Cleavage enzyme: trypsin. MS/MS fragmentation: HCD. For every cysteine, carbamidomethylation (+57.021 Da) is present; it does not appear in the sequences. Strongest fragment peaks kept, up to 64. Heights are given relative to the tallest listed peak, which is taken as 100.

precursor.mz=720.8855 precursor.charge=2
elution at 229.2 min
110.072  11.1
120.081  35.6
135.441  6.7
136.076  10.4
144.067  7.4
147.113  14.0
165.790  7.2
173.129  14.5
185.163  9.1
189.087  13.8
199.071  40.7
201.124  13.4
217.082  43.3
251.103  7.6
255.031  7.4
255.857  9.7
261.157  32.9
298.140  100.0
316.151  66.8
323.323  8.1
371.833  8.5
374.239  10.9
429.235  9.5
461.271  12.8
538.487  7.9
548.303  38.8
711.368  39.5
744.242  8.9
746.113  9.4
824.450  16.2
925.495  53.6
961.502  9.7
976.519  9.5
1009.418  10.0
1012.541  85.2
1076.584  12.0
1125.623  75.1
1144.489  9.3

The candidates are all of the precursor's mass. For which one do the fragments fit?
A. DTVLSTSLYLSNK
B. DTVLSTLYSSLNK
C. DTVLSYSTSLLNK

Candidate B, DTVLSTLYSSLNK.

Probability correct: 0.99
Marked peaks: 298.140 b3-H2O | 1012.541 y9 | 1125.623 y10 | 316.151 b3 | 925.495 y8 | 217.082 b2 | 199.071 b2-H2O | 711.368 y6 | 548.303 y5 | 261.157 y2 | 824.450 y7 | 173.129 int(TV-CO) | 147.113 y1 | 189.087 a2 | 201.124 int(TV) | 461.271 y4 | 374.239 y3 | 136.076 immonium Y | 429.235 b4 | 251.103 int(YS)